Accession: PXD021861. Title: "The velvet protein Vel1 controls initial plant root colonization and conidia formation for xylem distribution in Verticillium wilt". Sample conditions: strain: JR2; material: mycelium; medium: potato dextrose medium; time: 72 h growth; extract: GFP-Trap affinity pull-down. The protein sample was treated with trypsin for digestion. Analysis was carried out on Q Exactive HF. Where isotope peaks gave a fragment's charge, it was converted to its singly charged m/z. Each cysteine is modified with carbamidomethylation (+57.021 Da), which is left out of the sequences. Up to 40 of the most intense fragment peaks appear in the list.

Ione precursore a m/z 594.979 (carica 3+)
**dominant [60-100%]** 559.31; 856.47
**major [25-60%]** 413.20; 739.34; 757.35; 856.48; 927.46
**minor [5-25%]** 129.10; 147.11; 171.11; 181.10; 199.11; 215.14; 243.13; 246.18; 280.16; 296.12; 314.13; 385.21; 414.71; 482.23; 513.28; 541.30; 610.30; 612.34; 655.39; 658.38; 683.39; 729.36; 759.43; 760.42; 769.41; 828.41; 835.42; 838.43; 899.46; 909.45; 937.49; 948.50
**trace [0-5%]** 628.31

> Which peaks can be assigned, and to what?
y1-H2O 129.10
y1 147.11
int. VA 171.11
int. PT-H2O 181.10
int. PT 199.11
y2 246.18
y5(2+) 280.16
int. PSE-H2O 296.12
int. PSE 314.13
int. TVPS 385.21
int. VPSE 413.20
b4-H2O 482.23
int. VRQE 513.28
y5-H2O 541.30
y5 559.31
b5-H2O 610.30
b5 628.31
y6 658.38
a6 729.36
b6-H2O 739.34
b6 757.35
y7 759.43
y8 856.48
a8 899.46
b8-H2O 909.45
b8 927.46

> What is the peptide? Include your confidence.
{"EDVRQEVAPTVPSEVK": "99%"}

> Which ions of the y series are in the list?
y1, y2, y5, y6, y7 and y8.

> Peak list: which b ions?
b5, b6 and b8.

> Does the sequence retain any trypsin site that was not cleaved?
1, on the C-terminal side of R4.

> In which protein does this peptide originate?
AMP-activated protein kinase glycogen-binding domain-containing protein (BJF96_g7066, A0AA45AK35), residues 403 to 418 (other genes whose proteins hold it: 1).